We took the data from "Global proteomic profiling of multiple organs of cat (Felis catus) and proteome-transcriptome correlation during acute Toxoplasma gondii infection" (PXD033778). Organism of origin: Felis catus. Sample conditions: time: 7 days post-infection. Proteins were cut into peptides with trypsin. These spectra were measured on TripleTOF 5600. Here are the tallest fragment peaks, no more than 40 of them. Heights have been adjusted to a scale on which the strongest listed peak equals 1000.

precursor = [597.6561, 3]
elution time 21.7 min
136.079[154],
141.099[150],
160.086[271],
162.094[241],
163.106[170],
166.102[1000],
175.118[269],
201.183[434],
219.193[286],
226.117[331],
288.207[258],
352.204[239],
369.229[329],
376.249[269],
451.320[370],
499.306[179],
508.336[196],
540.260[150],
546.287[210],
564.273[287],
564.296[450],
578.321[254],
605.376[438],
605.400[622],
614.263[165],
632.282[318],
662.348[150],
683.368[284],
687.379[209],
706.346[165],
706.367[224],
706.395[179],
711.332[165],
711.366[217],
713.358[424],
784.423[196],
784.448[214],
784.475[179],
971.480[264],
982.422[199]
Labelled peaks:
  175.12 y1
  499.31 y5
  687.38 y7
  784.42 y8
  376.25 b1
  706.37 b4
Suggested sequence: [iTRAQ8plex]-ASDQLTSPSTPLGGR
Confidence: 0.90
Next best: -
Calculated monoisotopic mass: 1789.9477 Da
Precursor error: -0.7 ppm
Share of listed intensity explained: 12%
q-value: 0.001
Source protein: TBC1 domain family member 9B (TBC1D9B, A0ABI7ZFV4)
Protein positions: 427-441
Organism: Felis catus